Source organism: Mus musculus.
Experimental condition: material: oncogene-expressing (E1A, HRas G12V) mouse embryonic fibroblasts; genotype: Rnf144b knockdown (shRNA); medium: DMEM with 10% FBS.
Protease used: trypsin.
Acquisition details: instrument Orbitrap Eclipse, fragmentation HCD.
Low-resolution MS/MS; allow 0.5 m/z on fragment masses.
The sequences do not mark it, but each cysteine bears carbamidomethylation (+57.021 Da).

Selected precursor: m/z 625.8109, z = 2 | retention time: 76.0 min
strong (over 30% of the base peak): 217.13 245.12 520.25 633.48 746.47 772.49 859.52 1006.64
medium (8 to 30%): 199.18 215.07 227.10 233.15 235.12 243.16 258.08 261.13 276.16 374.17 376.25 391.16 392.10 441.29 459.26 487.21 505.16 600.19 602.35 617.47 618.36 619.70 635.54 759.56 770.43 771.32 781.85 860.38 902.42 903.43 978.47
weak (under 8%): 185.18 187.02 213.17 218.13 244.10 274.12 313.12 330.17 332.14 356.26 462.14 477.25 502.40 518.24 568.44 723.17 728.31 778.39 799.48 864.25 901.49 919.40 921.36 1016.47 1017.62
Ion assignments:
m/z 276.16: y2 +EK
m/z 391.16: y3 +D
m/z 520.25: y4 +E
m/z 633.48: y5 +L
m/z 746.47: y6 +L
m/z 859.52: y7 +L
m/z 1006.64: y8 +F
m/z 245.12: b2 +ED
m/z 392.10: b3 +F
m/z 505.16: b4 +L
m/z 618.36: b5 +L
m/z 258.08: y2-18
m/z 227.10: b2-18
m/z 487.21: b4-18
m/z 217.13: a2
m/z 477.25: a4
m/z 374.17: b3-18 or y3-17
Candidates:
#1 EDFLLLEDEK (0.99)
Elemental formula: C56H87N11O21; Error: -0.4 ppm; Explained intensity: 53%; Bonds covered: 7 of 9; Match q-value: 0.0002; Protein: G2 and S phase-expressed protein 1 (Gtse1, Q8R080); Species: Mus musculus; Precursor neutral mass: 1249.607 Da; Residues the ladder does not order: E1-D2, E9-K10